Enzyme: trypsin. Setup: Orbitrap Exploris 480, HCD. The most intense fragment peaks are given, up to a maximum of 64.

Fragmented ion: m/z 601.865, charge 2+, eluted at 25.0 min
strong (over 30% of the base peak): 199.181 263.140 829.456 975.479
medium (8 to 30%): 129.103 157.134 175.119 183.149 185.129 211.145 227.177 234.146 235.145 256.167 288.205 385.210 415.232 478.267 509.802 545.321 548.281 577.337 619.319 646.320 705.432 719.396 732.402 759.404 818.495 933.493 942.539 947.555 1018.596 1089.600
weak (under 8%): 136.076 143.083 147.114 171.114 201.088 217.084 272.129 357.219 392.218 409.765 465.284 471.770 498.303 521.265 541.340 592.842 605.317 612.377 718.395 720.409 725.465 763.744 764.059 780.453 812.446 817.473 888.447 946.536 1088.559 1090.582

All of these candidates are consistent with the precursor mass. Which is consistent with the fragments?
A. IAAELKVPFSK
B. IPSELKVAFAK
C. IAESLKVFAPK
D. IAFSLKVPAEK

Answer: A, IAAELKVPFSK.

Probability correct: 99%
Fragment annotation: 147.114 is y1, 234.146 is y2, 478.267 is y4, 577.337 is y5, 705.432 is y6, 409.765 is y7++, 947.555 is y8, 1018.596 is y9, 509.802 is y9++, 545.321 is y10++, 185.129 is b2, 256.167 is b3, 385.210 is b4, 725.465 is b7, 129.103 is y1-H2O, 465.284 is y8-H2O++, 157.134 is a2
Apparently also in the isolation window: VYIPLASTANR (2+), giving 175.119 is y1, 263.140 is b2, 548.281 is y5, 619.319 is y6, 732.402 is y7, 829.456 is y8, 942.539 is y9